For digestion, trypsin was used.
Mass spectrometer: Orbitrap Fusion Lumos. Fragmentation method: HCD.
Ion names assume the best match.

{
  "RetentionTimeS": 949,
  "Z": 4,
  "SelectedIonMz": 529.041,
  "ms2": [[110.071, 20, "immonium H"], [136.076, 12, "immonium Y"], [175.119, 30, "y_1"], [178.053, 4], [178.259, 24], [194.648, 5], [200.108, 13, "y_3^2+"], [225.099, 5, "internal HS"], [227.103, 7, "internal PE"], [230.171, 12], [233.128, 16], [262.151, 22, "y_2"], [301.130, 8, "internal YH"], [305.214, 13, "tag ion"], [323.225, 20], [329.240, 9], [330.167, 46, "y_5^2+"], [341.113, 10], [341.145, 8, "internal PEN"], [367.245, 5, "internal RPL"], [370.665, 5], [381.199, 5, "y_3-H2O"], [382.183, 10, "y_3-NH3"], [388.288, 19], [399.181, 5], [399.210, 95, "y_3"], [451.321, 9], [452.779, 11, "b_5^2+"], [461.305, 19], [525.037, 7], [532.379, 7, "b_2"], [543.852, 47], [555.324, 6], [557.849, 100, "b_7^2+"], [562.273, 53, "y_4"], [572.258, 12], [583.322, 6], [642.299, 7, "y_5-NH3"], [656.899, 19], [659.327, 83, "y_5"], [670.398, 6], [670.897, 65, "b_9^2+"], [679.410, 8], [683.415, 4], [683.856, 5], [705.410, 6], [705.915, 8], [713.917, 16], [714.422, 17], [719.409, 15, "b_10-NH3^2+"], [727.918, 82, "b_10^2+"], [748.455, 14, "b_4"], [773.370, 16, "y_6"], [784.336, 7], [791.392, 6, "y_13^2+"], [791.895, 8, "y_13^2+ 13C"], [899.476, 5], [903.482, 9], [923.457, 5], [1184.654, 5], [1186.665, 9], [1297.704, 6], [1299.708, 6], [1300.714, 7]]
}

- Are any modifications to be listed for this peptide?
  Yes, it bears a TMTpro tag on K2.

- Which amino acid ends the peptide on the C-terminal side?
  R, that is, arginine.

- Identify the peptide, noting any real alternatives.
  VK[TMTpro]TDRPLPENPYHSR
Chance of being right: 0.99
Next best: none in contention

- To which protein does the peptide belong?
  NADH dehydrogenase [ubiquinone] 1 alpha subcomplex subunit 8 (Ndufa8, Q9DCJ5), residues 131 to 145.

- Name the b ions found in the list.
  b2, b4, b5, b7, b9 and b10.

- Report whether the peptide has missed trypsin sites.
  Missed cleavage count: 1; located after K2.

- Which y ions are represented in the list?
  y1, y2, y3, y4, y5, y6 and y13.